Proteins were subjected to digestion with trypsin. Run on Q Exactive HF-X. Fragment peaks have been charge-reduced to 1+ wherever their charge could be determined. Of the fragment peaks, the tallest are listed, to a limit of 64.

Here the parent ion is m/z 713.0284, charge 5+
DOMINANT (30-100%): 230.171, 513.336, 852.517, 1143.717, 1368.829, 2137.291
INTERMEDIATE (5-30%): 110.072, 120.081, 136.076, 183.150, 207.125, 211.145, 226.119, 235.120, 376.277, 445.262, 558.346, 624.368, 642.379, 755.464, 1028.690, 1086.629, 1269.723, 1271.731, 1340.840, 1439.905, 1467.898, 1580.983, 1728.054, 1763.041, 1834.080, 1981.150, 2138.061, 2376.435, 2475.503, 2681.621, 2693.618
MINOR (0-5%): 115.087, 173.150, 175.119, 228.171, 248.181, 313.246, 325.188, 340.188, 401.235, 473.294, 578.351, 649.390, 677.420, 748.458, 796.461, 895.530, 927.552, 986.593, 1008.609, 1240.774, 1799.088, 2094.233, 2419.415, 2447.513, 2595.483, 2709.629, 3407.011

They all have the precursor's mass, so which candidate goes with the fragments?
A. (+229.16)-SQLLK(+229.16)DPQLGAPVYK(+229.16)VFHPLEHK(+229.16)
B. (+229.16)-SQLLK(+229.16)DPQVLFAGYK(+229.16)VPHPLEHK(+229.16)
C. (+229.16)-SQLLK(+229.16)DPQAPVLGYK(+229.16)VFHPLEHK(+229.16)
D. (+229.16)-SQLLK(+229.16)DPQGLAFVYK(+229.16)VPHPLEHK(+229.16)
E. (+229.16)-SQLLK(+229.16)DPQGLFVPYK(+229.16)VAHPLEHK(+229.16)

B fits best. Matches among the b and y ions: 12 for A, 23 for B, 12 for C, 15 for D and 12 for E.

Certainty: 0.99
Assignments: 376.277 [y(1)]; 513.336 [y(2)]; 642.379 [y(3)]; 755.464 [y(4)]; 852.517 [y(5)]; 1086.629 [y(7)]; 1763.041 [y(11)]; 1834.080 [y(12)]; 1981.150 [y(13)]; 2094.233 [y(14)]; 445.262 [b(2)]; 558.346 [b(3)]; 1028.690 [b(5)]; 1143.717 [b(6)]; 1240.774 [b(7)]; 1368.829 [b(8)]; 1467.898 [b(9)]; 1580.983 [b(10)]; 1728.054 [b(11)]; 1799.088 [b(12)]; 2376.435 [b(15)]; 2475.503 [b(16)]; 2709.629 [b(18)]; 624.368 [y(3)-H2O]; 1340.840 [a(8)]; 1439.905 [a(9)]; 2447.513 [a(16)]; 2681.621 [a(18)]; 183.150 [PL-CO internal]; 207.125 [PH-CO internal]; 211.145 [PL internal]; 226.119 [PQ internal]; 235.120 [PH internal]; 325.188 [PQV internal]; 340.188 [PLE internal]; 473.294 [K(+229.16)D internal]; 578.351 [GYK(+229.16) internal]; 649.390 [AGYK(+229.16) internal]; 677.420 [GYK(+229.16)V internal]; 110.072 [immonium H]; 120.081 [immonium F]; 136.076 [immonium Y]; 230.171 [whole tag]